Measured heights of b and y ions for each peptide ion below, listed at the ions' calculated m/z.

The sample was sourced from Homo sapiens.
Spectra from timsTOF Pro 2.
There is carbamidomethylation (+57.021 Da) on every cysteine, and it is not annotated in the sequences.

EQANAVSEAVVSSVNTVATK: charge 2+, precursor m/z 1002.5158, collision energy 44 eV
319.198 100 y3
418.266 44 y4
443.188 58 b4
514.226 57 b5
613.294 67 b6
633.357 56 y6
700.326 39 b7
732.425 28 y7
819.457 45 y8
829.369 29 b8
900.406 29 b9
906.489 54 y9
999.474 31 b10
1005.557 29 y10
1098.543 38 b11
1104.626 44 y11
1175.663 27 y12
1185.575 36 b12
1272.607 32 b13
1304.706 35 y13
1391.738 36 y14
1485.718 46 b15
1490.806 60 y15
1685.834 28 b17

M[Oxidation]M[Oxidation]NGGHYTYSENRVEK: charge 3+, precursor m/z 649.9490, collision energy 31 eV
409.121 100 b3
645.368 63 y5
774.410 97 y6
861.442 6 y7
901.367 75 b15++
1024.506 99 y8
1125.553 59 y9

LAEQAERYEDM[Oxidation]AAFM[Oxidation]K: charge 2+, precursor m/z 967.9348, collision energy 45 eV
441.217 77 y3
513.267 63 b5
642.309 100 b6
730.326 95 y6
1205.543 96 b10
1494.653 49 b13
1641.721 77 b14

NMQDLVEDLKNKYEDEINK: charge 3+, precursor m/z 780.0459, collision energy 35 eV
246.091 68 b2
261.156 100 y2
489.176 48 b4
503.282 45 y4
602.260 53 b5
701.329 37 b6
747.352 48 y6
754.883 64 y12++
796.393 57 b13++
819.404 52 y13++
868.939 81 y14++
982.994 46 y16++
1047.023 35 y17++
1096.512 82 b18++

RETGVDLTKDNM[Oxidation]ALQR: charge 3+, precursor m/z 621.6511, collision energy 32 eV
487.299 50 y4
496.253 62 y8++
603.319 48 y10++
634.334 55 y5
658.315 66 b6
660.832 67 y11++
748.377 72 y6
771.400 42 b7
780.888 74 b14++
789.401 100 y14++
863.404 19 y7
872.447 67 b8
991.499 30 y8
1000.542 36 b9
1092.547 35 y9
1115.569 90 b10

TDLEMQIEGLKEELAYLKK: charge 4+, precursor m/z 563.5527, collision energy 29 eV
330.166 100 b3
459.209 93 b4
646.385 52 y11++
710.906 90 y12++
735.476 56 y6
831.477 36 y14++
961.519 84 y16++
1121.656 52 y9